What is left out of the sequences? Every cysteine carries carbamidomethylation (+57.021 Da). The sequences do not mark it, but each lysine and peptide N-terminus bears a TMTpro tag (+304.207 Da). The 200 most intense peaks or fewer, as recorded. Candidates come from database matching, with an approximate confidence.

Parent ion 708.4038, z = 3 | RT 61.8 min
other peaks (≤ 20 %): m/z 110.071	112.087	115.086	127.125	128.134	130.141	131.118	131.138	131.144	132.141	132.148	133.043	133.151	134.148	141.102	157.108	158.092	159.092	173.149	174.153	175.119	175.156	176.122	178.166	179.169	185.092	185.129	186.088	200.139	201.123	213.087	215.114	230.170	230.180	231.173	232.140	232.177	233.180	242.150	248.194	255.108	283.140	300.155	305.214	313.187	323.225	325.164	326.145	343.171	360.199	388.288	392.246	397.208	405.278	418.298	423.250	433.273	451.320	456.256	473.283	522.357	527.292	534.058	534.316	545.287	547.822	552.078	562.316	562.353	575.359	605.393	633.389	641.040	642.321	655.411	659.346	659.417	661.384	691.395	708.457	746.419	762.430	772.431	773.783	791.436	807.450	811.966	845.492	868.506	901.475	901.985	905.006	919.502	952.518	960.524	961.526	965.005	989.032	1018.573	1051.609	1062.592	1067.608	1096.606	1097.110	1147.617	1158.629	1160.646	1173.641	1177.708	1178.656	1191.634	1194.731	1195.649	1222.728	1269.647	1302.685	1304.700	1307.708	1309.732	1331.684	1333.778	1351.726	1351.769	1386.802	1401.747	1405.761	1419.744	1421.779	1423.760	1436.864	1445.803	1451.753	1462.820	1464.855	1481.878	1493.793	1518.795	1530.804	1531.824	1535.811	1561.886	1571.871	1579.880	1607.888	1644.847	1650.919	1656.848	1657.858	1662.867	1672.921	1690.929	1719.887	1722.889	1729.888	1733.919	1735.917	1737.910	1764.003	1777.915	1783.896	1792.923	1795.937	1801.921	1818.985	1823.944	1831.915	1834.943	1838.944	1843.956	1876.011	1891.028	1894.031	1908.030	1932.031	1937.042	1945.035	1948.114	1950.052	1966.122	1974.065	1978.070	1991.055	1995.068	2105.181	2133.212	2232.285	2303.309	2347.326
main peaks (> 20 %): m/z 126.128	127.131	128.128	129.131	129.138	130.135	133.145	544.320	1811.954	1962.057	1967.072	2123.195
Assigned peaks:
  112.087 R-NH3 immonium
  126.128 reporter
  127.125 reporter
  127.131 reporter
  128.128 reporter
  128.134 reporter
  129.131 reporter
  129.138 reporter
  130.135 reporter
  130.141 reporter
  131.138 reporter
  131.144 reporter
  132.141 reporter
  132.148 reporter
  133.145 reporter
  133.151 reporter
  134.148 reporter
  157.108 y1-H2O
  158.092 y1-NH3
  175.119 y1
  176.122 y1 isotope
  215.114 y2-NH3
  232.140 y2
  300.155 internal LDA
  305.214 cleaved tag
  313.187 internal ALQ
  343.171 y3-NH3
  360.199 y3
  405.278 a1
  433.273 b1
  456.256 y4-NH3
  473.283 y4
  527.292 y5-NH3
  534.316 a2
  544.320 y5
  545.287 b2-NH3
  562.316 b2
  633.389 a3
  642.321 y6-NH3
  659.346 y6
  661.384 b3
  691.395 internal EKE
  772.431 y7
  901.475 y8
  1194.731 a5
  1222.728 b5
  1333.778 y9
  1351.769 b6
  1436.864 a7
  1445.803 y10-NH3
  1462.820 y10
  1464.855 b7
  1561.886 y11
  1579.880 b8
  1650.919 b9
  1672.921 y12-H2O
  1690.929 y12
  1764.003 b10
  2123.195 prec
Proposed sequence: QEVEKELDALQGR
Match confidence: 99%
Also possible: -
Modified residues: only the fixed ones
Molecular formula: C79[13C]14H157N21[15N]4O30
Matched intensity: 61%
Cleavages seen: 12 of 12
Protein's organism: Rattus norvegicus

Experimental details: The biological source of the sample is Rattus norvegicus. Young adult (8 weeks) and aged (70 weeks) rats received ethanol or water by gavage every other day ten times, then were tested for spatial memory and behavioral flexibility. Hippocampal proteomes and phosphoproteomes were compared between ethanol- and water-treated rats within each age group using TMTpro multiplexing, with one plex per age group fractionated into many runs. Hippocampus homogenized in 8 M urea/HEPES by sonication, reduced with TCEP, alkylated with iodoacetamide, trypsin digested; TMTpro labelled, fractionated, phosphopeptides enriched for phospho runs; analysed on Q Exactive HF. Sample conditions: material: hippocampus; time: young adult (8 weeks old at start); tmt mix: ethanol gavage and water gavage rats; fraction: 17. The protease here was trypsin. Acquisition instrument: Q Exactive HF.